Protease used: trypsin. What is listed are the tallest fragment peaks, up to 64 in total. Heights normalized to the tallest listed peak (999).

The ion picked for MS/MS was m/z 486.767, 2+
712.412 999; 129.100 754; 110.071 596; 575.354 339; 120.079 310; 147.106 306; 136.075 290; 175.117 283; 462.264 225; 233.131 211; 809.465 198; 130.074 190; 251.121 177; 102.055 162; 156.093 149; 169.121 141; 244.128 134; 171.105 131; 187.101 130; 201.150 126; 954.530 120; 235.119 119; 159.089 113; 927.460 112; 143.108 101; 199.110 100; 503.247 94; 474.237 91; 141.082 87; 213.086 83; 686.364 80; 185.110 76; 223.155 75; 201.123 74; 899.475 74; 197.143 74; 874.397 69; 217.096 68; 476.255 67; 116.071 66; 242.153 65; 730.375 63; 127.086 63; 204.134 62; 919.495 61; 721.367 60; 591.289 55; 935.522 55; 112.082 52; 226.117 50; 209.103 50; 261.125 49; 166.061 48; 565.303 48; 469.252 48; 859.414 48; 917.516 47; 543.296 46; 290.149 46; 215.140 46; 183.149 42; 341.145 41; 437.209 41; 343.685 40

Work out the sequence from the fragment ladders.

With m/z 486.767 and charge 2+, the precursor has a neutral mass of 971.519 Da.

y series | from C-terminus | start H2O + H+ (19.018):
y1 175.117: +156.099 = R
y 462.264: +287.147 = possibly M + R
y 575.354: +113.090 = L/I
y 712.412: +137.058 = H
y 809.465: +97.053 = P
What is left from the last y ion to MH+: 163.06 = Y

These singly charged ions give only part of the sequence: YPHL[gap 287.147]R. Read L as L or I.

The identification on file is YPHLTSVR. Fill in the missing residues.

The gap of 287.147 is TSV, calculated 287.148.
The whole peptide comes to 971.519 Da, against 971.519 measured.

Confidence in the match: 98%
Peak labels: 712.412: y6; 110.071: immonium H; 575.354: y5; 136.075: immonium Y; 175.117: y1; 462.264: y4; 233.131: a2; 809.465: y7; 261.125: b2